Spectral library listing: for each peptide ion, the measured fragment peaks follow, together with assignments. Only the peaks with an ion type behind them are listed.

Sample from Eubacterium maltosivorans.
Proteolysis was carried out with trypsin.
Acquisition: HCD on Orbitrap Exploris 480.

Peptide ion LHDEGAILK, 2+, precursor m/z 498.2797
110.072 14 imm(H)
129.102 59 y1-18
130.086 24 y1-17
147.112 44 y1
223.155 19 a2
251.149 44 b2
260.199 19 y2
373.136 18 DEGA internal
441.736 100 y8^2+
501.339 9 y5
623.277 53 b6
630.376 17 y6
736.364 37 b7
745.410 67 y7
P(correct): 99%

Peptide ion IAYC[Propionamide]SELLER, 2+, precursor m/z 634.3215
136.075 65 imm(Y)
157.134 30 a2
175.119 10 y1
185.129 26 b2
310.121 18 YC[Propionamide]-28 internal
338.118 10 YC[Propionamide] internal
417.248 15 y3
460.727 9 y7^2+
530.331 19 y4
542.258 9 y8^2+
659.366 20 y5
746.402 100 y6
920.450 77 y7
1083.513 71 y8
1154.557 42 y9
P(correct): 90%